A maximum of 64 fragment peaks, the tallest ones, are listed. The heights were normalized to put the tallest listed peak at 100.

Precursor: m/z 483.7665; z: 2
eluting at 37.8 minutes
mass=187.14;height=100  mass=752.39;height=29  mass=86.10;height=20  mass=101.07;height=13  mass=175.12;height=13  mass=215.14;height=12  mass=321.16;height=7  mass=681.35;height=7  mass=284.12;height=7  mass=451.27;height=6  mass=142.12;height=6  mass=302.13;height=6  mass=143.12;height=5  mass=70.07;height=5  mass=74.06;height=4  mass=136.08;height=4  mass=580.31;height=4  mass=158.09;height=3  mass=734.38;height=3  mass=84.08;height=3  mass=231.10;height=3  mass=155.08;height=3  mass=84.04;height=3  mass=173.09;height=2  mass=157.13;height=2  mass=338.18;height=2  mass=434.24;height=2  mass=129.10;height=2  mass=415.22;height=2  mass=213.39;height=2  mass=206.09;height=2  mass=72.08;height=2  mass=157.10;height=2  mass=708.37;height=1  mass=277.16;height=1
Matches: {"TIATEIYR": 0.99}
Mods: none
Intensity explained: 85%
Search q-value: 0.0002
Source protein: Formate--tetrahydrofolate ligase (fhs, A0A1I7NRS2)
Protein positions: 452-459
Precursor neutral mass: 965.518 Da
Residues the ladder does not order: T1-I2
Ion assignments: y1 at 175.12; y2 at 338.18; y3 at 451.27; y4 at 580.31; y5 at 681.35; y6 at 752.39; b2 at 215.14; y1-NH3 at 158.09; y2-NH3 at 321.16; y3-NH3 at 434.24; y6-H2O at 734.38; a1 at 74.06; a2 at 187.14; int(AT-H2O) at 155.08; int(AT) at 173.09; int(TE) at 231.10; int(IY) at 277.16; int(ATE-H2O) at 284.12; int(ATE) at 302.13; int(IATE) at 415.22; imm. E-H2O at 84.04; imm. L/I at 86.10; imm. Y at 136.08

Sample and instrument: The biological material was derived from Hyphomicrobium sp. MC8b. The proteins underwent trypsin digestion. Mass spectrometer used: Q Exactive HF.